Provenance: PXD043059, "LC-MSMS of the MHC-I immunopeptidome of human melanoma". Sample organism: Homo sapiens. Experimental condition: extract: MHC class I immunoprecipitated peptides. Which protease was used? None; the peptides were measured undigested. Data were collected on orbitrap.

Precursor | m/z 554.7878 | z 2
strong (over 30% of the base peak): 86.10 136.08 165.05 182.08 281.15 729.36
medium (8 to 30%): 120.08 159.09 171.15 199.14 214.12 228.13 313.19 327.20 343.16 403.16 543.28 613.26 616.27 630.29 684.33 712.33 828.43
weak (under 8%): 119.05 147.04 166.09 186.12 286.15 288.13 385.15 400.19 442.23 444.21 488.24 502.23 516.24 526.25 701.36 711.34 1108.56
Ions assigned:
ion	m/z
L/I immonium	86.10
Y immonium	136.08
W immonium	159.09
internal-VV-28	171.15
y1	182.08
internal-NV-28	186.12
internal-VV	199.14
internal-NV	214.12
internal-IN	228.13
y2	281.15
b2	288.13
internal-NVV	313.19
internal-INV	327.20
internal-DIN	343.16
b3-18	385.15
b3	403.16
internal-DINV	442.23
internal-TDIN	444.21
b4	516.24
b5-17	613.26
b5	630.29
a6	701.36
b6-18	711.34
b6-17	712.33
b6	729.36
b7	828.43
Sequence: WTDINVVVY (99%)
Molecular formula: C53H77N11O15 | Bond coverage: 7 of 8 | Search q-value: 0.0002 | From protein: Chromodomain-helicase-DNA-binding protein 9 (CHD9, Q3L8U1) | Position in protein: 930-938 | Observed mass: 1107.561 Da